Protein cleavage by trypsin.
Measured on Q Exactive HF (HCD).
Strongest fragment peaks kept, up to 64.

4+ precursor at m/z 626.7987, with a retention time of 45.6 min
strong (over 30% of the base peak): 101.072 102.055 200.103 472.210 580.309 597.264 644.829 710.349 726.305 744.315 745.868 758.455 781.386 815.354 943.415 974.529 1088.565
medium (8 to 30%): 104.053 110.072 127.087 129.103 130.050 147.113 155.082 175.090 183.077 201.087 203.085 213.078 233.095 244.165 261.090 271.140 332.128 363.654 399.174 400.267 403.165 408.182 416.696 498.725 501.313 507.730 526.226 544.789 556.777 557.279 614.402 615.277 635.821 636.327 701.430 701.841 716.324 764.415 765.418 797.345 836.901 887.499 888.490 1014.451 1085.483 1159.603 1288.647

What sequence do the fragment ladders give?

The 4+ precursor ion, m/z 626.7987, has neutral mass 2503.166 Da.

y series, read from the C-terminus, starting from water plus a proton (19.018):
y1 147.113: +128.095 = K
y2 244.165: +97.052 = P
y3 400.267: +156.102 = R
y4 501.313: +101.046 = T
y5 614.402: +113.089 = L/I
y6 701.430: +87.028 = S
y7 758.455: +57.025 = G
y8 887.499: +129.044 = E
y9 974.529: +87.030 = S
y10 1088.565: +114.036 = N
y11 1159.603: +71.038 = A
y12 1288.647: +129.044 = E
Spacing between the final y ion and MH+: 1215.53 = a gap (residues unknown)

b series, read from the N-terminus, starting from a proton (1.007):
b ion 615.277: +614.270 = a gap (residues unknown)
b ion 744.315: +129.038 = E
b ion 815.354: +71.039 = A
b ion 943.415: +128.061 = Q
b ion 1014.451: +71.036 = A
b ion 1085.483: +71.032 = A

Joining the ladders at b 1085.483 and y 1288.647: 131.05 = M

The steps fix (614.270 Da)EAQAAMEANSEGSLTRPK, where a mass stands for residues that they leave open. Leu and Ile weigh the same, so both are written L.

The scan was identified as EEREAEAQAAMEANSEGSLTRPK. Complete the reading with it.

Gap 614.270 -> EEREA (614.266)
Calculated mass 2503.161 Da; observed 2503.166 Da.

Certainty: near certain, 99%
Peaks accounted for: y1+ = 147.113, y2+ = 244.165, y3+ = 400.267, y4+ = 501.313, y5+ = 614.402, y6+ = 701.430, y7+ = 758.455, y8+ = 887.499, y9+ = 974.529, y10+ = 1088.565, y10++ = 544.789, y11+ = 1159.603, y11++ = 580.309, y12+ = 1288.647, y12++ = 644.829, y13++ = 710.349, y14++ = 745.868, y15++ = 781.386, b5+ = 615.277, b6+ = 744.315, b7+ = 815.354, b7++ = 408.182, b8+ = 943.415, b8++ = 472.210, b9+ = 1014.451, b9++ = 507.730, b10+ = 1085.483, y1-H2O+ = 129.103, y12-H2O++ = 635.821, y13-NH3++ = 701.841, y16-NH3++ = 836.901, b4-H2O+ = 526.226, b5-H2O+ = 597.264, b6-H2O+ = 726.305, b6-H2O++ = 363.654, b7-H2O+ = 797.345, b7-H2O++ = 399.174, b9-H2O++ = 498.725, a1+ = 102.055, a6+ = 716.324, int AM-CO = 175.090, int EA-H2O = 183.077, int AQ = 200.103, int EA = 201.087, int AM = 203.085, int ME-CO = 233.095, int ME = 261.090, int AQA = 271.140, int AME = 332.128, int AAME = 403.165, imm. Q = 101.072, imm. M = 104.053, y12-H2O++ isotope = 636.327